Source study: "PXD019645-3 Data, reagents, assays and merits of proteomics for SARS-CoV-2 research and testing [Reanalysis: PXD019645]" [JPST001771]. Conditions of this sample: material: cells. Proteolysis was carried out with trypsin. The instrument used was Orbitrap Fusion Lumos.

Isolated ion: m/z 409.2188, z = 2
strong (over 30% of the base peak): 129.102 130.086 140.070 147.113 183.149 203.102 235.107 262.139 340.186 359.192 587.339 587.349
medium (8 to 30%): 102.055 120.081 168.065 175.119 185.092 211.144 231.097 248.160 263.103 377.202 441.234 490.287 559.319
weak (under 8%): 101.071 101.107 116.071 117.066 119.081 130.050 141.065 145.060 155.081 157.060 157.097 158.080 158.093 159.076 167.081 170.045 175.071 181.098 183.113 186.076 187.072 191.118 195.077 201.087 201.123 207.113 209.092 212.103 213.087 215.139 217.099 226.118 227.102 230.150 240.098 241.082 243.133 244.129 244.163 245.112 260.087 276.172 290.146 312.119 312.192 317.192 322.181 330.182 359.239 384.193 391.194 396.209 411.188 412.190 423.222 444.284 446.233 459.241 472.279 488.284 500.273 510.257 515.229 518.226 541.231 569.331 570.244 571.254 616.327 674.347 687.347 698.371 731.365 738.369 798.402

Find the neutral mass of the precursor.
816.423 Da [(m/z − 1.00728) × 2].

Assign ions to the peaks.
147.113 is y1+, 248.160 is y2+, 377.202 is y3+, 490.287 is y4+, 587.339 is y5+, 231.097 is b2+, 441.234 is b4+, 129.102 is y1-H2O+, 130.086 is y1-NH3+, 230.150 is y2-H2O+, 359.192 is y3-H2O+, 472.279 is y4-H2O+, 569.331 is y5-H2O+, 698.371 is y6-H2O+, 213.087 is b2-H2O+, 423.222 is b4-H2O+, 203.102 is a2+, 183.149 is PI-CO internal, 209.092 is EP-H2O internal, 211.144 is PI internal, 215.139 is IE-CO internal, 227.102 is EP internal, 243.133 is IE internal, 340.186 is EPI internal, 101.107 is imm. K, 102.055 is imm. E

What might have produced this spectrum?
TEPIETK (confidence 95%)

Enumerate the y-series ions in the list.
y1, y2, y3, y4 and y5.

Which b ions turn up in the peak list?
b2 and b4.

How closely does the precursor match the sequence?
Theoretical m/z 409.2187; mass error +0.2 ppm.